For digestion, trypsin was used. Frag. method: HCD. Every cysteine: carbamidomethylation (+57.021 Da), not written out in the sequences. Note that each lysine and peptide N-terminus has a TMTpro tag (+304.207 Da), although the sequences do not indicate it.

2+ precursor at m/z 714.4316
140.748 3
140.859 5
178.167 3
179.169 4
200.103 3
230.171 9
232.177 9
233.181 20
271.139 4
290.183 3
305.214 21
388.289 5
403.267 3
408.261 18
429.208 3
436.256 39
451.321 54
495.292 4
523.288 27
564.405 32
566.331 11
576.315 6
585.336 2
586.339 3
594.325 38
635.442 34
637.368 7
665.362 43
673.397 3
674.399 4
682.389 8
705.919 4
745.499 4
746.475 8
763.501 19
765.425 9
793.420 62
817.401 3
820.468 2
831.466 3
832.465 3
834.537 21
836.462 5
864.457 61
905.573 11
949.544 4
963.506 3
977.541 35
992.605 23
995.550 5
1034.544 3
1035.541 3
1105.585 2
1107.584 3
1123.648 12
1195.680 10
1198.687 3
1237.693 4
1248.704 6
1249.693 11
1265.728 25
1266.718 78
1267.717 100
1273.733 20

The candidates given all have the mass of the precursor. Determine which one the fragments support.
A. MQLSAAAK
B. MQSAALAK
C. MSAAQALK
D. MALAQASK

Candidate C: MSAAQALK.

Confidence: 99%
Fragment ions:
793.420  b5
864.457  b6
451.321  y1
665.362  b4
436.256  b1
594.325  b3
977.541  b7
635.442  y3
564.405  y2
523.288  b2
992.605  y7
305.214  intact tag
834.537  y5
763.501  y4
408.261  a1
905.573  y6
566.331  a3
765.425  a5
746.475  y4-NH3
637.368  a4
576.315  b3-H2O
836.462  a6
495.292  a2
949.544  a7
705.919  precursor-NH3²⁺
271.139  int. AAQ
200.103  int. AQ